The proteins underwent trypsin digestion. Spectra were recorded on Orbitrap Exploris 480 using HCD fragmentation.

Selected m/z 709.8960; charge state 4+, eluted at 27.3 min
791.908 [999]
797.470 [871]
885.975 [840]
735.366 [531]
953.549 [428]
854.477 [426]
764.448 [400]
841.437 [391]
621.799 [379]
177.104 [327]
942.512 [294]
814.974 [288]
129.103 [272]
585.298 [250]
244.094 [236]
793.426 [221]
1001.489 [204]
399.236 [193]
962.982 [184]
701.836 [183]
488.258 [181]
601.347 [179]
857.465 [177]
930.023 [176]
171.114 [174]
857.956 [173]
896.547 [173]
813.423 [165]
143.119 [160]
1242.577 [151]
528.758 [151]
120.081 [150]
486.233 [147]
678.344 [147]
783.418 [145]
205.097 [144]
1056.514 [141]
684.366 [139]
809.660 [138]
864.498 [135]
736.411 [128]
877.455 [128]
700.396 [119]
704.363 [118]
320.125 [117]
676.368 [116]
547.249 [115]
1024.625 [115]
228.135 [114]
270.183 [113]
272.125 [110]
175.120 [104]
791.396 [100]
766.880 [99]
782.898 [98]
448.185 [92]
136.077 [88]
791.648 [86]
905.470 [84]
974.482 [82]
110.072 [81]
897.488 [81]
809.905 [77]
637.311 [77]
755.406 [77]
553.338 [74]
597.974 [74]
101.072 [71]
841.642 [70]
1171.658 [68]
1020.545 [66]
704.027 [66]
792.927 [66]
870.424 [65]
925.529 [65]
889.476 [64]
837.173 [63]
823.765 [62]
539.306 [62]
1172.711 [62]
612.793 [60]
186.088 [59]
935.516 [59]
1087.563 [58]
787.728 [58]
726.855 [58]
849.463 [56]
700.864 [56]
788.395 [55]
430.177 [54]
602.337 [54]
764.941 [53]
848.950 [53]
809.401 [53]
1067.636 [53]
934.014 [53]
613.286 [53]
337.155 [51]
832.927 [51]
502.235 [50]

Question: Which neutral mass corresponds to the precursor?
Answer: Applying (m/z − 1.00728) × 4 yields 2835.555 Da.

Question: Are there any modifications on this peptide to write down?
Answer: No modifications to list.

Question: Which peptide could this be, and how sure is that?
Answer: AVVVKGDGAGVLGQDANNFKVPVINAAGR - near certain

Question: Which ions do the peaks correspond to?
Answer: {"101.072": "imm Q", "120.081": "imm F", "143.119": "a2+", "171.114": "b2+", "175.120": "y1+", "186.088": "int GAG", "228.135": "int AGV", "244.094": "int DGA", "270.183": "b3+", "399.236": "b9++", "488.258": "y5+", "601.347": "y6+", "700.396": "y7+", "793.426": "y15++", "797.470": "y8+", "848.950": "y16-NH3++", "854.477": "b10+", "857.465": "y16++", "877.455": "y17-NH3++", "885.975": "y17++", "889.476": "y27+++", "896.547": "y9+", "934.014": "y18-NH3++", "935.516": "b11-H2O+", "942.512": "y18++", "953.549": "b11+", "1020.545": "b21++", "1024.625": "y10+"}
Probable second peptide in the scan: GFDQVINIWGADHHGHVAR, 3+, precursor 710.36. Ions: b2+ 205.097, b3+ 320.125, b4+ 448.185, y5+ 539.306, y6+ 676.368, y7+ 813.423, y10+ 1056.514